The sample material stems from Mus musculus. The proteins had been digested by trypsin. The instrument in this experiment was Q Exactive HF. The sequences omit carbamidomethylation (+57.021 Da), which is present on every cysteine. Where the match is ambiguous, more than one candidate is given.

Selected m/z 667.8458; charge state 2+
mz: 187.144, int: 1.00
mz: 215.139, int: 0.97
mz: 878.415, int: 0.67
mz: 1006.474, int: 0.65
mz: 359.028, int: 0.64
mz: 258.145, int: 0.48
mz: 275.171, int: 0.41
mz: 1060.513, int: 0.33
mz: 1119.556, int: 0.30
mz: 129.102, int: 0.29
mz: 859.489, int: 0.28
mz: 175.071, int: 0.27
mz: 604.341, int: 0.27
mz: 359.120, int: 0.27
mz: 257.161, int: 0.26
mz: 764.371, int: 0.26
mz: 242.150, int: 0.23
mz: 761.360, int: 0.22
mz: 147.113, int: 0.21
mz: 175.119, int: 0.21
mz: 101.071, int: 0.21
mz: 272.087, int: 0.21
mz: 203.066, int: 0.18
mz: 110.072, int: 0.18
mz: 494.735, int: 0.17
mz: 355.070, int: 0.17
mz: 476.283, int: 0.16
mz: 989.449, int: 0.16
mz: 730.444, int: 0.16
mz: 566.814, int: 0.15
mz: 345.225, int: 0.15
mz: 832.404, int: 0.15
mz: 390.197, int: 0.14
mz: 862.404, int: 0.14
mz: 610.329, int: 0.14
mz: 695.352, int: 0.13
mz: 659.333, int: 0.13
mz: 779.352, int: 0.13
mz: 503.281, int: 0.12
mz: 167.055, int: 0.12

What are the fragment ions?
147.11 = y1, 275.17 = y2, 390.20 = y3, 503.28 = y4, 730.44 = y6, 859.49 = y7, 566.81 = y10++, 610.33 = y11++, 203.07 = b2, 832.40 = b8, 1060.51 = b10, 129.10 = y1-H2O, 257.16 = y2-H2O, 258.15 = y2-NH3, 272.09 = b3-H2O, 359.12 = b4-H2O, 175.07 = a2, 659.33 = parent-NH3++, 101.07 = immonium Q

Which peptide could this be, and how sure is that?
DSSSVEKVLDQK (confidence 99%)

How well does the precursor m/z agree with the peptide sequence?
The expected m/z is 667.8435, making the error +3.4 ppm.

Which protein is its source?
Heterogeneous nuclear ribonucleoprotein A/B (Hnrnpab, Q99020), residues 125 to 136.

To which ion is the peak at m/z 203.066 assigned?
The annotation at m/z 203.066 is b2, which stands for the first 2 residues (DS), charge 1+.

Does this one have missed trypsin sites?
No cut occurred after K7, so the count is 1.